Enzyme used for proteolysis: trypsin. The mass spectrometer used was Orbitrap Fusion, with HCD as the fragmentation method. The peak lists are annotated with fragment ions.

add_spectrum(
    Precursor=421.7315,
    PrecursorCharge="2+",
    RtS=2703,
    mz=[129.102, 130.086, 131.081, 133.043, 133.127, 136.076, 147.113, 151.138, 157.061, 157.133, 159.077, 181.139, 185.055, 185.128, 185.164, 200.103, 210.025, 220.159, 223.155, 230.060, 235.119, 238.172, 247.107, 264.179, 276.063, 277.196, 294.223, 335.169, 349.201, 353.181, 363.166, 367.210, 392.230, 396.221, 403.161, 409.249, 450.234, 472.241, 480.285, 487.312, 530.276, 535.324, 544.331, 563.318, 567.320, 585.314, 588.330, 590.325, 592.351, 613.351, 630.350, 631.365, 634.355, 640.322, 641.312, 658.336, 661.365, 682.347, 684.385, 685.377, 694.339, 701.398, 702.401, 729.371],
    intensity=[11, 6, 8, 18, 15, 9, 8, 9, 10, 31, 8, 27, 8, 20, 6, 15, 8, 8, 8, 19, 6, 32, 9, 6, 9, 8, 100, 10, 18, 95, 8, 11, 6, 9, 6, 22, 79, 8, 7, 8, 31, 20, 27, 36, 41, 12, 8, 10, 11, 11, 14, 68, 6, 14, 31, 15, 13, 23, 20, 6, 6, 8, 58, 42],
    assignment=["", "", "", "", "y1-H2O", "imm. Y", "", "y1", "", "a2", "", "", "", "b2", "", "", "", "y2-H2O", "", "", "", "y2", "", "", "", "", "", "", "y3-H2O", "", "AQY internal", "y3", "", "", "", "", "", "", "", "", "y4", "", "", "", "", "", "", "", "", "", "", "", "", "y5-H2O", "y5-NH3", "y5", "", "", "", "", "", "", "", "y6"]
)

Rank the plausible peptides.
LAQYESK[Label:2H(4)]
How sure: very strong
Other possibilities: none found

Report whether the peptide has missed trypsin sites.
No.

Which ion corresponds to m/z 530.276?
m/z 530.276 = y4; the last 4 residues (YESK), charge 1+.

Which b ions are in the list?
b2.

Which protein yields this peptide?
Elongation factor 1-beta (EEF1B2, P24534), residues 123 to 129.